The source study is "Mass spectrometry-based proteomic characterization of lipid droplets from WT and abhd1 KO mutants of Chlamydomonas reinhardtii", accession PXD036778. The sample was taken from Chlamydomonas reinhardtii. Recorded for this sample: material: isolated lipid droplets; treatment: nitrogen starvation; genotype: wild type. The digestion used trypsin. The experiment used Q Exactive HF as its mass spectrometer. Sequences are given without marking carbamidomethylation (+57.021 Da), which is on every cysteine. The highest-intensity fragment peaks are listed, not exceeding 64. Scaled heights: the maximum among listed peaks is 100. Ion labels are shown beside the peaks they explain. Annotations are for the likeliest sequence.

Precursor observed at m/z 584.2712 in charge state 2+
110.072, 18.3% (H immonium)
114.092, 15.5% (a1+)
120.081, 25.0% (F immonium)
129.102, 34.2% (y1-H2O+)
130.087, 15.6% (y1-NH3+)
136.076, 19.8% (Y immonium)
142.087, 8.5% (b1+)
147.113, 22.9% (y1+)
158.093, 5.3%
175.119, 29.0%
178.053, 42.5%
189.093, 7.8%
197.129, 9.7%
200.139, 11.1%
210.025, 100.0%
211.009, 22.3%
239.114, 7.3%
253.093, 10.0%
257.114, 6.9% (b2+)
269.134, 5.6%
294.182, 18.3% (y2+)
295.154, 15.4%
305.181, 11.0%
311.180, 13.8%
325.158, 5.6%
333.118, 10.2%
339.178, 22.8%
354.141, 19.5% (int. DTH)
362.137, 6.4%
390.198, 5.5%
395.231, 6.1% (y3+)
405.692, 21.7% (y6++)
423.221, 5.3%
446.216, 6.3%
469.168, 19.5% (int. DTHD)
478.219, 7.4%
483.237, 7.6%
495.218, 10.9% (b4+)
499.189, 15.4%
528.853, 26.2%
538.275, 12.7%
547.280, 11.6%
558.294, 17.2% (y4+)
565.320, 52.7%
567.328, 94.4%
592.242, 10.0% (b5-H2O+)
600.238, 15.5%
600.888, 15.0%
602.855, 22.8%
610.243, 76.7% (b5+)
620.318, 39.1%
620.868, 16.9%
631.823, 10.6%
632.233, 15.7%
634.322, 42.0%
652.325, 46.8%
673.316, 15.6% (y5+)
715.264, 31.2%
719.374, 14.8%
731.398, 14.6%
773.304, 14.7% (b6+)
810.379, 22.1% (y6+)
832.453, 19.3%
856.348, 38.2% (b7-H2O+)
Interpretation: [Acetyl]-VDTHDYTFK (prob. 99%)
Precursor mass error: +2.9 ppm
Explained intensity: 34%
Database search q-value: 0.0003
From protein: Uncharacterized protein (CHLRE_11g482900v5, A8J7A7)
Location: 2-10
Precursor neutral mass: 1166.528 Da
Stretches of unproven order: none